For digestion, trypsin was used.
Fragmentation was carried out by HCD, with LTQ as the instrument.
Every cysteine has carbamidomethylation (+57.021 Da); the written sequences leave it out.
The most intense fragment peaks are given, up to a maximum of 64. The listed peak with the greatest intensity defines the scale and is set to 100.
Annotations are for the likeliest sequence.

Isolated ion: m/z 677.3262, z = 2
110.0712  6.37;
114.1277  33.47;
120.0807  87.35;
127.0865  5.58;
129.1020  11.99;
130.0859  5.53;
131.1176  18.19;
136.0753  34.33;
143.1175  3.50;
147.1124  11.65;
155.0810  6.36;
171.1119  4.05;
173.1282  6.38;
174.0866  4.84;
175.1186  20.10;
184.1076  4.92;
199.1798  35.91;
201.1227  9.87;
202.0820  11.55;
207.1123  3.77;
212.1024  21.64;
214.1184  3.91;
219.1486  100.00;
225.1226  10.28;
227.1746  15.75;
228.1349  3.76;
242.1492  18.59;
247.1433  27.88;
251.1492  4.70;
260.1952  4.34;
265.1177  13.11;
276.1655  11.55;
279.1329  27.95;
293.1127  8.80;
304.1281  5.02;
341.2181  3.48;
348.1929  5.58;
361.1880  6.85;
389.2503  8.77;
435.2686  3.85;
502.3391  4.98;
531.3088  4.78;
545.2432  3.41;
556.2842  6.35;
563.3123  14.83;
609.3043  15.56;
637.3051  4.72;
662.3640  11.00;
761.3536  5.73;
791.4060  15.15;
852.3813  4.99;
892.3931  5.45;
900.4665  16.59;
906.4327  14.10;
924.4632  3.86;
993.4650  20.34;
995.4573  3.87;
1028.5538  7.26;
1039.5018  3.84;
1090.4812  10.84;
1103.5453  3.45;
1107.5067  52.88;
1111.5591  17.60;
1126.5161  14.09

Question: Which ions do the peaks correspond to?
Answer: 175.1186 (y(1)) | 276.1655 (y(2)) | 389.2503 (y(3)) | 502.3391 (y(4)) | 662.3640 (y(5)) | 791.4060 (y(6)) | 906.4327 (y(7)) | 993.4650 (y(8)) | 1107.5067 (y(9)) | 247.1433 (b(2)) | 361.1880 (b(3)) | 1090.4812 (y(9)-17) | 219.1486 (a(2)) | 174.0866 (internal NS-28) | 199.1798 (internal LL-28) | 202.0820 (internal NS) | 214.1184 (internal VN) | 227.1746 (internal LL) | 120.0807 (imm. F)

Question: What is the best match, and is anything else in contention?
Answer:
  FVNSDECLLTR	99%

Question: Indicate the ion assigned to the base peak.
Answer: m/z 219.1486 is assigned as a(2), that is, the first 2 residues (FV), charge 1+, minus CO.

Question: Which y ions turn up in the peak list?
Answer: y1, y2, y3, y4, y5, y6, y7, y8 and y9.